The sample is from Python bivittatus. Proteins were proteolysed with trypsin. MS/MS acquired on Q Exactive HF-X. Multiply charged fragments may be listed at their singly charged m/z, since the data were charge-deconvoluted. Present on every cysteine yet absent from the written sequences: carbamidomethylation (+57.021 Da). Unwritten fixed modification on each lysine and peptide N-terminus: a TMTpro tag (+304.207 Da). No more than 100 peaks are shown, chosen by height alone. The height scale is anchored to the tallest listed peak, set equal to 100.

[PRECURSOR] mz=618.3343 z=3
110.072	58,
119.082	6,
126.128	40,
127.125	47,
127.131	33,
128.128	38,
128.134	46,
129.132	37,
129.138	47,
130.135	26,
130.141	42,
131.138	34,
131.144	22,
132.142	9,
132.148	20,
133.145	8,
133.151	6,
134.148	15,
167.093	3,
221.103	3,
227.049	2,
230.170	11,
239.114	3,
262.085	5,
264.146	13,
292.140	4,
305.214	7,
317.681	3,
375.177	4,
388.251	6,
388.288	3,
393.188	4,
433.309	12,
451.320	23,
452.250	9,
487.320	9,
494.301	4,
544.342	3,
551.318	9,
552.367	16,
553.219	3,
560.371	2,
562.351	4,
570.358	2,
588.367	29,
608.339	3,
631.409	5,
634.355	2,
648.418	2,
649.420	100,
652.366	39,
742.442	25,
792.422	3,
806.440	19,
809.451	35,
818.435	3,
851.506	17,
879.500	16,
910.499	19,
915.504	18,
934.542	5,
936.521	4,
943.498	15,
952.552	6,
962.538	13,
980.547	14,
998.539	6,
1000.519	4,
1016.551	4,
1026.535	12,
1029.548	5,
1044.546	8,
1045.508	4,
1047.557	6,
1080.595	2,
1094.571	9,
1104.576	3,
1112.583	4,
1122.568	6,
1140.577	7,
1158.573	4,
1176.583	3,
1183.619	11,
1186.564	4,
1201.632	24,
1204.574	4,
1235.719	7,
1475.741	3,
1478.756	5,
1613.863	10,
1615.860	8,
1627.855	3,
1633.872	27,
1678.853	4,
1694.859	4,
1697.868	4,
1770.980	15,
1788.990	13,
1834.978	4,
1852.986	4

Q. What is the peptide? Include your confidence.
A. M(+15.99)VTPGHTCPTK (0.99)

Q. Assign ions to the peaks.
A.
  110.072 Imm-H
  126.128 reporter
  127.125 reporter
  127.131 reporter
  128.128 reporter
  128.134 reporter
  129.132 reporter
  129.138 reporter
  130.135 reporter
  130.141 reporter
  131.138 reporter
  131.144 reporter
  132.142 reporter
  132.148 reporter
  133.145 reporter
  133.151 reporter
  134.148 reporter
  221.103 internal HT-H2O
  239.114 internal HT
  262.085 internal TC
  292.140 internal PGH
  305.214 tag ion
  393.188 internal TPGH
  433.309 y1-H2O+
  451.320 y1+
  452.250 b1+
  487.320 b2-CH4SO+
  551.318 b2+
  552.367 y2+
  553.219 internal PGHTC
  588.367 b3-CH4SO+
  631.409 y3-H2O+
  634.355 b3-H2O+
  649.420 y3+
  652.366 b3+
  742.442 b5-CH4SO+
  792.422 y4-NH3+
  806.440 b5+
  809.451 y4+
  879.500 b6-CH4SO+
  910.499 y5+
  915.504 a6+
  943.498 b6+
  980.547 b7-CH4SO+
  1016.551 a7+
  1026.535 b7-H2O+
  1029.548 y6-H2O+
  1044.546 b7+
  1047.557 y6+
  1104.576 y7+
  1140.577 b8-CH4SO+
  1176.583 a8+
  1183.619 y8-H2O+
  1186.564 b8-H2O+
  1201.632 y8+
  1204.574 b8+
  1852.986 precursor+